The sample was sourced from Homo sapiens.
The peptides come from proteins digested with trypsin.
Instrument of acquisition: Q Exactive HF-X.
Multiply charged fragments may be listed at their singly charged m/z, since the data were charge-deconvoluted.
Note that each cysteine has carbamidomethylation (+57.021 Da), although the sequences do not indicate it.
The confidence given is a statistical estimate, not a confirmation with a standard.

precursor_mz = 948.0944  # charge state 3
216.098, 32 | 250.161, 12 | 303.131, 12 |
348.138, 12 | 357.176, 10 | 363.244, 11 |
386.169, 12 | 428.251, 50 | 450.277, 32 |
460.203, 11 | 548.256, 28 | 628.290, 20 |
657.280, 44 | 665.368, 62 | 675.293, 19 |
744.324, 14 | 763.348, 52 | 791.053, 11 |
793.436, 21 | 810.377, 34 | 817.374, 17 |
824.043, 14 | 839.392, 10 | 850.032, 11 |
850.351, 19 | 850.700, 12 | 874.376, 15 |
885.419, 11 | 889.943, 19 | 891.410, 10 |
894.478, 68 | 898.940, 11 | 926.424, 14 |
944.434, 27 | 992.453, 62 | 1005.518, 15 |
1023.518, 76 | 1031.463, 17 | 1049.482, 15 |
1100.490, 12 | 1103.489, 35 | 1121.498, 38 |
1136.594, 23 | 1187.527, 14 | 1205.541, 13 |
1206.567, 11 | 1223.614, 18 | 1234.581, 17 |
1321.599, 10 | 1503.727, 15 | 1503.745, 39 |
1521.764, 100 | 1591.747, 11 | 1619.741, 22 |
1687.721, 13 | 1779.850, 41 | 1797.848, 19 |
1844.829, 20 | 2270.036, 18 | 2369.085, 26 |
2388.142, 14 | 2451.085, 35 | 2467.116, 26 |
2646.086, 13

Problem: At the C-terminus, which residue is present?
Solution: Arginine, written R.

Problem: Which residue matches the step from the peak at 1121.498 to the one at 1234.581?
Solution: The residue matching the gap of 113.083 is leucine or isoleucine (L/I), residue mass 113.084.

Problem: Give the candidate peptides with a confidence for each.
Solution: SQSSEGVSSLSSSPSNSLETQSQSLS[+79.9663]R[+6.0201]
P(correct): 99%
Also possible: -

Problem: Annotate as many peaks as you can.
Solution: y2 = 348.138, y4 = 548.256, y6 = 763.348, y7 = 891.410, y8 = 992.453, y9 = 1121.498, y10 = 1234.581, y14 = 1619.741, y14 2+ = 810.377, b2 = 216.098, b3 = 303.131, b7 = 675.293, b11 = 1049.482, y2-H3PO4 = 250.161, y3-H3PO4 = 363.244, y4-H3PO4 = 450.277, y6-H3PO4 = 665.368, y7-H3PO4 = 793.436, y7-NH3 = 874.376, y8-H3PO4 = 894.478, y9-H3PO4 = 1023.518, y9-H2O = 1103.489, y10-H3PO4 = 1136.594, y14-H3PO4 = 1521.764, b7-H2O = 657.280, b8-H2O = 744.324, b10-H2O = 944.434, b11-H2O = 1031.463, b13-H2O = 1205.541, SPSN internal = 386.169

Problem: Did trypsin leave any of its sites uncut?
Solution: None present.

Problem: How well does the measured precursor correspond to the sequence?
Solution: Using the theoretical m/z of 948.0942, one obtains an error of +0.2 ppm.

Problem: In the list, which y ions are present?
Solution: y2, y4, y6, y7, y8, y9, y10 and y14.